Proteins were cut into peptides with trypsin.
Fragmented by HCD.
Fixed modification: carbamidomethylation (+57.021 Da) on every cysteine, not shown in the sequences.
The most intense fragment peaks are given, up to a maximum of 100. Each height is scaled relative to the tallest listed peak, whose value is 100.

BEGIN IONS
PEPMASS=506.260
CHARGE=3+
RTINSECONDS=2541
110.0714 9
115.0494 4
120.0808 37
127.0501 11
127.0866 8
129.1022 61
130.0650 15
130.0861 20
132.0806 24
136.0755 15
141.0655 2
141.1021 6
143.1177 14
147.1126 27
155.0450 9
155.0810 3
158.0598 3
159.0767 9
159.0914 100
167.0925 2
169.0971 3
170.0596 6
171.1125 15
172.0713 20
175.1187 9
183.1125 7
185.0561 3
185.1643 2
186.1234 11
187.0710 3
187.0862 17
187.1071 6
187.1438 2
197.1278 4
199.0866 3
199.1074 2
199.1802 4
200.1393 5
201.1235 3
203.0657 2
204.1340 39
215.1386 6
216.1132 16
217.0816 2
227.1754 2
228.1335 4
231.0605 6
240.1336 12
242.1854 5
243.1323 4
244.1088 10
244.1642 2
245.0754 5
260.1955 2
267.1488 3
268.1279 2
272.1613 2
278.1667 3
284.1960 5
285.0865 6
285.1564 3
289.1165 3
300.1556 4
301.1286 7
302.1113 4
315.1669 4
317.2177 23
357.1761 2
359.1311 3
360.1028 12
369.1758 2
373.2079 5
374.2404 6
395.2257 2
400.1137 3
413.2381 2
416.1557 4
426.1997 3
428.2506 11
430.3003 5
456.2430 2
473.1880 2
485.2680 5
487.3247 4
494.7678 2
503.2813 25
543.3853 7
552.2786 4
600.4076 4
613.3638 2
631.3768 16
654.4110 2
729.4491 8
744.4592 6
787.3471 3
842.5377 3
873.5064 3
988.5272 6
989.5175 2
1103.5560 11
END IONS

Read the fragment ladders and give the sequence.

Taking the precursor at m/z 506.260 with its charge of 3+, we get a neutral mass of 1515.758 Da.

y series, read from the C-terminus, beginning at water plus a proton (19.018):
y1 147.1126: +128.0948 = K
y2 204.1340: +57.0214 = G
y3 317.2177: +113.0837 = L/I
y ion 503.2813: +186.0636 = a gap that fits W, or A + D, or E + G (order open)
y ion 631.3768: +128.0955 = K
y ion 744.4592: +113.0824 = L/I
y ion 873.5064: +129.0472 = E
y ion 988.5272: +115.0208 = D
y ion 1103.5560: +115.0288 = D
From the end of the y ladder to the whole peptide (MH+): 413.21 = residues left unassigned

Beginning at a proton (1.007), read the b ions from the N-terminus:
b2 171.1125: +170.1052 = a gap that fits A + V, or G + L/I (order open)
b3 228.1335: +57.0210 = G

b 228.1335 plus y 1103.5560 differs from the neutral mass plus two protons by 186.08 = W

That gives [gap 170.1052]GWDDELK[gap 186.0636]LGK; these steps do not settle the rest. L is written for L/I.

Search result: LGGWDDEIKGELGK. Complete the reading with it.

Gap 170.1052 -> LG (170.106)
Gap 186.0636 -> GE (186.064)
The peptide's calculated mass is 1515.757 Da.

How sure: 99%
Peak assignments: 159.0914 = imm(W) | 129.1022 = y1-H2O | 204.1340 = y2 | 147.1126 = y1 | 503.2813 = y5 | 317.2177 = y3 | 130.0861 = y1-NH3 | 631.3768 = y6 | 171.1125 = b2 | 143.1177 = a2 | 360.1028 = int. DDE | 186.1234 = y2-H2O | 428.2506 = y4-H2O | 1103.5560 = y10 | 301.1286 = int. GGW | 744.4592 = y7 | 988.5272 = y9 | 187.1071 = y2-NH3 | 200.1393 = a3 | 485.2680 = y5-H2O | 552.2786 = y10^2 | 416.1557 = int. GGWD | 315.1669 = int. KGE | 300.1556 = int. GEL | 228.1335 = b3 | 873.5064 = y8 | 359.1311 = int. GWD | 473.1880 = int. DDEI | 494.7678 = y9^2 | 613.3638 = y6-H2O | 357.1761 = int. GELG